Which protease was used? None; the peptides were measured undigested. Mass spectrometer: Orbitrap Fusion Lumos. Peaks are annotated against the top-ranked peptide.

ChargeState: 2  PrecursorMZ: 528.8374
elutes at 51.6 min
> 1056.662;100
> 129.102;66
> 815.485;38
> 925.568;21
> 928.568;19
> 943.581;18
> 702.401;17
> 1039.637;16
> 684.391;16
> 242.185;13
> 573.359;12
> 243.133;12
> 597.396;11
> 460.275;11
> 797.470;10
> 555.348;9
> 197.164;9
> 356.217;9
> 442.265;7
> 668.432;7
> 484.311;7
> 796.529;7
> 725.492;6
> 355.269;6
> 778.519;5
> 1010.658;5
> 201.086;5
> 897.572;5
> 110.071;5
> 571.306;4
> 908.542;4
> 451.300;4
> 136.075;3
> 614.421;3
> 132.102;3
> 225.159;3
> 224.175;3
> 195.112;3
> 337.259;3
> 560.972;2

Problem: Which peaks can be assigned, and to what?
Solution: 132.102 is y_1+, 460.275 is y_4+, 573.359 is y_5+, 702.401 is y_6+, 815.485 is y_7+, 928.568 is y_8+, 242.185 is b_2+, 355.269 is b_3+, 484.311 is b_4+, 597.396 is b_5+, 725.492 is b_6+, 796.529 is b_7+, 925.568 is b_8+, 243.133 is y_2-H2O+, 442.265 is y_4-H2O+, 555.348 is y_5-H2O+, 684.391 is y_6-H2O+, 797.470 is y_7-H2O+, 224.175 is b_2-H2O+, 225.159 is b_2-NH3+, 337.259 is b_3-H2O+, 778.519 is b_7-H2O+, 908.542 is b_8-NH3+, 897.572 is a_8+, 1056.662 is p+, 201.086 is internal AE, 356.217 is internal LIE

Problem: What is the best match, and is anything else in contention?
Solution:
1. KLIELKAEI (0.99)

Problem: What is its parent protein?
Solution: Transcription factor E2F4 (E2F4, Q16254, Homo sapiens), residues 96 to 104.

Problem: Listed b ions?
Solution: b2, b3, b4, b5, b6, b7 and b8.

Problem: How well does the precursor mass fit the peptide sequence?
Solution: The theoretical m/z is 528.8368, which gives an error of +1.1 ppm.

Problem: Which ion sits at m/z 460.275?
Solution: The ion y_4+ gives the peak at m/z 460.275; it corresponds to the last 4 residues (KAEI), charge 1+.